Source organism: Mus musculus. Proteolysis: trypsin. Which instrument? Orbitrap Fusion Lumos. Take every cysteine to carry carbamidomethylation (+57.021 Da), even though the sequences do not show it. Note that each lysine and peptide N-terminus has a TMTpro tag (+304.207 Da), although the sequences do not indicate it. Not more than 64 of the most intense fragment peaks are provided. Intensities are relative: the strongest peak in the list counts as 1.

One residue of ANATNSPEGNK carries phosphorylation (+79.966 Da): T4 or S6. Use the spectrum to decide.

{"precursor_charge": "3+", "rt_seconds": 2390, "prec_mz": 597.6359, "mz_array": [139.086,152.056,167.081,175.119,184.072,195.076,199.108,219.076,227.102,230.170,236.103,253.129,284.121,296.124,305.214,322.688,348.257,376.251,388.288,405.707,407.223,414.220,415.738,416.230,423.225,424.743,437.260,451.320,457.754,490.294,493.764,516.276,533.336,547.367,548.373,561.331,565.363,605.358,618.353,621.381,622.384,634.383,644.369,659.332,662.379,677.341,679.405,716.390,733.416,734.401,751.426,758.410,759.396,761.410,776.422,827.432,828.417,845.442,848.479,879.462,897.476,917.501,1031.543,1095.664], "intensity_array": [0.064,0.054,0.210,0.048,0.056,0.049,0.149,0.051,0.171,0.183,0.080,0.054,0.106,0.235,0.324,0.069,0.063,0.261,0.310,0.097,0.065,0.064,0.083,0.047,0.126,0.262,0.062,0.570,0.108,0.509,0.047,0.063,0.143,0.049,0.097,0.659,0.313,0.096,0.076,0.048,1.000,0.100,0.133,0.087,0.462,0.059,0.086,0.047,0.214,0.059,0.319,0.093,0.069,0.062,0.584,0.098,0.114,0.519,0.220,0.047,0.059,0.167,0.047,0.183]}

Modification site S6, peptide ANATNS(ph)PEGNK. Compatible with b4 at 662.379 and b5 at 776.422: S6. Not compatible: T4.

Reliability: almost certain, 99%
Peak assignments:
y1 451.320
y2 565.363
y3 622.384
y4 751.426
y5 848.479
y5 2+ 424.743
b1 376.251
b2 490.294
b3 561.331
b4 662.379
b5 776.422
y3-NH3 605.358
y4-H2O 733.416
y4-NH3 734.401
y5-H2O 2+ 415.738
y5-NH3 2+ 416.230
y6-H3PO4 917.501
y7-H3PO4 1031.543
y7-H3PO4 2+ 516.276
b4-H2O 644.369
b5-H2O 758.410
b5-NH3 759.396
b6-H3PO4 845.442
a1 348.257
a3 533.336
a4 634.383
internal PE-CO 199.108
internal PE 227.102
whole tag 305.214